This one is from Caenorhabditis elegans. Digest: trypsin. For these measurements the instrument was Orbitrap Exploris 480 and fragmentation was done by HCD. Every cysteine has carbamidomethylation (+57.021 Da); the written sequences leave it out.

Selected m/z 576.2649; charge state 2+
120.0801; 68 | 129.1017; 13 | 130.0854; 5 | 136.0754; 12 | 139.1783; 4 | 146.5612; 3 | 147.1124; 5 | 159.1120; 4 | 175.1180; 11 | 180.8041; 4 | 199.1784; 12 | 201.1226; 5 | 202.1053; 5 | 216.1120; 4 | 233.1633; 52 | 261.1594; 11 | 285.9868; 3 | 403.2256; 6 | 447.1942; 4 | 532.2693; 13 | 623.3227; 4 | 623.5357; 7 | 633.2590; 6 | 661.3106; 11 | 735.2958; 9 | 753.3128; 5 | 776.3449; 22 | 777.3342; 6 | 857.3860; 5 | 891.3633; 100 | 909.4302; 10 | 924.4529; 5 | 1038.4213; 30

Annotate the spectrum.
175.1180 -> y1, 403.2256 -> y3, 532.2693 -> y4, 661.3106 -> y5, 776.3449 -> y6, 891.3633 -> y7, 1038.4213 -> y8, 261.1594 -> b2, 233.1633 -> a2, 120.0801 -> F immonium

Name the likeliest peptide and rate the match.
  LFDDEEVER (confident, 99%)

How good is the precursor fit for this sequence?
The calculated m/z comes out at 576.2644, for an error of +0.9 ppm.